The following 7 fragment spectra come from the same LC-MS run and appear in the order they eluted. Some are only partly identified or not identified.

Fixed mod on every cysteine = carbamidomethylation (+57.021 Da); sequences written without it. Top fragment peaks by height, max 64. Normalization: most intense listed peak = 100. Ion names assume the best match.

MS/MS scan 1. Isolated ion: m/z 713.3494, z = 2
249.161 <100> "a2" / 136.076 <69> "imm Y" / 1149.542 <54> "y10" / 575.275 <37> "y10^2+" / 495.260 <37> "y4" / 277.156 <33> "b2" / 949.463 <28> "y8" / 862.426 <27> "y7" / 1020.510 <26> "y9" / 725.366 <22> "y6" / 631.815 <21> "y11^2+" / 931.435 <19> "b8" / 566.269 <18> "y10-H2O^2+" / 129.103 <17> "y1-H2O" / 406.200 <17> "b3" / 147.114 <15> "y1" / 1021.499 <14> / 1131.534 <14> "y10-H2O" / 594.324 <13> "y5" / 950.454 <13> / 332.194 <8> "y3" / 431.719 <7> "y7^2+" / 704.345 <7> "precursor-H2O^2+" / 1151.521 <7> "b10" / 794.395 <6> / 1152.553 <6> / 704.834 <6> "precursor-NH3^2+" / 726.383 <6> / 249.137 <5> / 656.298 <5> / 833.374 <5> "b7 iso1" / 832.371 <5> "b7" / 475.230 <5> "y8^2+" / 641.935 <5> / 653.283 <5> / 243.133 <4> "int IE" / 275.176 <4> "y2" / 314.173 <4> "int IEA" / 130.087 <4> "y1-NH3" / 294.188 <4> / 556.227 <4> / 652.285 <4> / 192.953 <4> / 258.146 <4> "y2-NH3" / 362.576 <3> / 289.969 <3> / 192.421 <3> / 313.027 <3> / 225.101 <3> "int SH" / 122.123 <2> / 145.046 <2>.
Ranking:
1. YIEASHMVYGQK	99%

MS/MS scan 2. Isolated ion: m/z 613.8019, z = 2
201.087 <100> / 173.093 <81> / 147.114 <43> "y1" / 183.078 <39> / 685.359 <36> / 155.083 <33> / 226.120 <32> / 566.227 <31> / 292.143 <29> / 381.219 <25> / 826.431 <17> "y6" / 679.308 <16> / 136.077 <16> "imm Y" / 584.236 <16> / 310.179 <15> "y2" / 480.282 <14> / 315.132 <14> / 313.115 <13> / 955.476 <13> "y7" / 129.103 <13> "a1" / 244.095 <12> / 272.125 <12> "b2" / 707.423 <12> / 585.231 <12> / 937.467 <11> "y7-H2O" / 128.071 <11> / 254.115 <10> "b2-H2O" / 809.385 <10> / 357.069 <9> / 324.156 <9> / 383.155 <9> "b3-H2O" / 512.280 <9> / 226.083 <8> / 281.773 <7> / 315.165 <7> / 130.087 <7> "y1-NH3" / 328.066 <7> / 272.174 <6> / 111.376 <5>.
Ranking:
1. [Carbamyl]-IDEFLQQYK	65%
2. AEAESWYRSK	5%

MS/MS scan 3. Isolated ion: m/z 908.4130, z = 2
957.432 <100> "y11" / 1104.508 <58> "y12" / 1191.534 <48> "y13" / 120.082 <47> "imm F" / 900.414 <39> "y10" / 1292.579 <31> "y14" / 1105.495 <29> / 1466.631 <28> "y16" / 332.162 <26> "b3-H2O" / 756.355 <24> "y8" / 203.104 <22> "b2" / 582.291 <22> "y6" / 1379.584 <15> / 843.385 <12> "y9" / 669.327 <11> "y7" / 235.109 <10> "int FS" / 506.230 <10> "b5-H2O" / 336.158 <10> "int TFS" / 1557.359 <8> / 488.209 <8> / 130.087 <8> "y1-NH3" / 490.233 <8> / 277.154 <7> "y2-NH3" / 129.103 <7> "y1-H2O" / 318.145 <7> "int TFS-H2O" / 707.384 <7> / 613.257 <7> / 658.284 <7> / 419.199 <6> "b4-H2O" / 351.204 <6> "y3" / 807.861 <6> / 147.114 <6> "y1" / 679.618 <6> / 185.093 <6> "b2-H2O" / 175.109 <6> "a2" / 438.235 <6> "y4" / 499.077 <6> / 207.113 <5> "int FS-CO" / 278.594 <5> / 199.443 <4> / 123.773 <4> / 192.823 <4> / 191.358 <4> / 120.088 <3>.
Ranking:
1. TTFSSTSFGGSSSGSSGFK	99%

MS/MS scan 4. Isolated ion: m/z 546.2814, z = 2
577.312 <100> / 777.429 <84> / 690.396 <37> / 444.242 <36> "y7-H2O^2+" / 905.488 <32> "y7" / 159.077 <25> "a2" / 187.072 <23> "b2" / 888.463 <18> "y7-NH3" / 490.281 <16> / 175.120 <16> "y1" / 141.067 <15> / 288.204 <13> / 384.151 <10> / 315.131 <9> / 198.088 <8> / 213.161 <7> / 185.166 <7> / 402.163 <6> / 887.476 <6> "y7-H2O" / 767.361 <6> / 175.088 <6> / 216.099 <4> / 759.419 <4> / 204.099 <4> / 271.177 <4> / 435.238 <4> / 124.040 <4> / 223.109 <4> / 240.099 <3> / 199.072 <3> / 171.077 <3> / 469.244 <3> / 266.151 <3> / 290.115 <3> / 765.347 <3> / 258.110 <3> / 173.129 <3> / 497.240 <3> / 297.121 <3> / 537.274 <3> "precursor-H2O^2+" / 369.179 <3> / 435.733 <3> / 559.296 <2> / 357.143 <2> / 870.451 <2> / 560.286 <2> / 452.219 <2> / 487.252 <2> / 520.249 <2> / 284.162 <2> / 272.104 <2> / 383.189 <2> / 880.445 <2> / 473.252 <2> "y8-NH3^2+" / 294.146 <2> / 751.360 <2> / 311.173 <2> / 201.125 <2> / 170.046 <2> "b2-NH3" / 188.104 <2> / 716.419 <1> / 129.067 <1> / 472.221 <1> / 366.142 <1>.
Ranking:
1. Q[Deamidated]GKSLSEWR	35%

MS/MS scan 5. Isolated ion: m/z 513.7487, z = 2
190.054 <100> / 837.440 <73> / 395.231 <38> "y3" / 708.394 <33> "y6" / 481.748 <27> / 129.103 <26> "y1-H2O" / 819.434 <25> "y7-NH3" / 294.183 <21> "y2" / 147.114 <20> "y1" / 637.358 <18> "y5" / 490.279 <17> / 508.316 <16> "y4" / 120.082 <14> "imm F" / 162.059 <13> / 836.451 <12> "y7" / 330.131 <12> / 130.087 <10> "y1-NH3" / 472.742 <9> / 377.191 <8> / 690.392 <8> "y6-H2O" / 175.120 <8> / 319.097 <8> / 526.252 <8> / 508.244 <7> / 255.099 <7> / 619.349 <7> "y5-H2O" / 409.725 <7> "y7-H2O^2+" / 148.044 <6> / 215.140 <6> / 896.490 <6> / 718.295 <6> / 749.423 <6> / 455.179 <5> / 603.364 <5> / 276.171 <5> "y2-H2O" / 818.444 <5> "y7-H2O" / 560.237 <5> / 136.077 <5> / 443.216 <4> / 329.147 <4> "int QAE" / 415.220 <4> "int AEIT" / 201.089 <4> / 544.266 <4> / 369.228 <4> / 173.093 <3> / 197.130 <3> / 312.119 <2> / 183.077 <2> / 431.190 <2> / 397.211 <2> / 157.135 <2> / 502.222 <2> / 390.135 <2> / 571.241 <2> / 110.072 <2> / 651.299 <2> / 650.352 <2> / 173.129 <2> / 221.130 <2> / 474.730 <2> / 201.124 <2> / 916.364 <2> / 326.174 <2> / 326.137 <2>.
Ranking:
1. [Carbamyl]-M[Oxidation]QAEITFK	90%

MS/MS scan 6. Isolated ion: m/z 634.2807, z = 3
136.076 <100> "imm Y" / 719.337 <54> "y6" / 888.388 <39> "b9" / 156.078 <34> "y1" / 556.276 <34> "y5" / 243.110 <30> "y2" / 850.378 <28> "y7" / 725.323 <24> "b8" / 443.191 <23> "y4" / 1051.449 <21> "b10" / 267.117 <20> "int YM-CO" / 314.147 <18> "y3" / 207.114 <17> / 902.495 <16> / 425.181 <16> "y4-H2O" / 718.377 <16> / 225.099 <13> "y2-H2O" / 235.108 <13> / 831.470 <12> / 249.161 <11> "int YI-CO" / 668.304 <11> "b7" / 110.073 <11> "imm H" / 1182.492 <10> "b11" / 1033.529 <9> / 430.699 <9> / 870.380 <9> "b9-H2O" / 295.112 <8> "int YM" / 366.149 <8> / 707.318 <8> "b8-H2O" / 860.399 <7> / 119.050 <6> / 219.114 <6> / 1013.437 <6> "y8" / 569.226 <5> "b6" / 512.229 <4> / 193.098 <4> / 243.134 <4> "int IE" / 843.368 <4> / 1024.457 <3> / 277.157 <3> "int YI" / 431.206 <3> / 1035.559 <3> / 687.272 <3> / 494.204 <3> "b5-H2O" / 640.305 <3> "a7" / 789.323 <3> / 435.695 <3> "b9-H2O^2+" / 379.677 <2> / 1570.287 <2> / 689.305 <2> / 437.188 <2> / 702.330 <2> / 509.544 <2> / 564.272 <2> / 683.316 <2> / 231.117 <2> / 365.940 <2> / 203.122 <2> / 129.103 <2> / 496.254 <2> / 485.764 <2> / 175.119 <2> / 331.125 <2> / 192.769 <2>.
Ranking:
1. GDHTTGVGYYMYIEASH	99%

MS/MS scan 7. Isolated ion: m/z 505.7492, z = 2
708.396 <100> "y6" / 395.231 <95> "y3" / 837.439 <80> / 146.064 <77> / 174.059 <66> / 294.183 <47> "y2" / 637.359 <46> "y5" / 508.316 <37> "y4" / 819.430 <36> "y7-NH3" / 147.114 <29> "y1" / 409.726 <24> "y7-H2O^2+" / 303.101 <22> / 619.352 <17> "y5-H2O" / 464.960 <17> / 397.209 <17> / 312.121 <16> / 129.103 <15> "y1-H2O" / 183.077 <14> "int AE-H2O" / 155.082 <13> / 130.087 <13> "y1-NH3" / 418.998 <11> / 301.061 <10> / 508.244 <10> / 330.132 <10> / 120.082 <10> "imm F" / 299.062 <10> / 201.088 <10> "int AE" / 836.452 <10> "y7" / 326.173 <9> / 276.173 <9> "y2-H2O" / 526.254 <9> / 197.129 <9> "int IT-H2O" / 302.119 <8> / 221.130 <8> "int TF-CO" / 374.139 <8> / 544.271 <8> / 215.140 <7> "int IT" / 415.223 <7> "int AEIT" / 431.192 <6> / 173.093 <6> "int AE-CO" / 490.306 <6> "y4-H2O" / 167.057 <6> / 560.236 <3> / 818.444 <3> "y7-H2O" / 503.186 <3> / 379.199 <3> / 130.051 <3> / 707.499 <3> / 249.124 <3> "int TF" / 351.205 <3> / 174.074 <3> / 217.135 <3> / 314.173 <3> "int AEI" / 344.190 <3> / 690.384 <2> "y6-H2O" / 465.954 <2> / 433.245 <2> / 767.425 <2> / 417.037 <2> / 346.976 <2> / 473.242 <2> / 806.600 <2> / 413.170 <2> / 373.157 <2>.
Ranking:
1. [Carbamyl]-MQAEITFK	90%

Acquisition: In terms of species, the sample is from Homo sapiens. Dissociation method: HCD.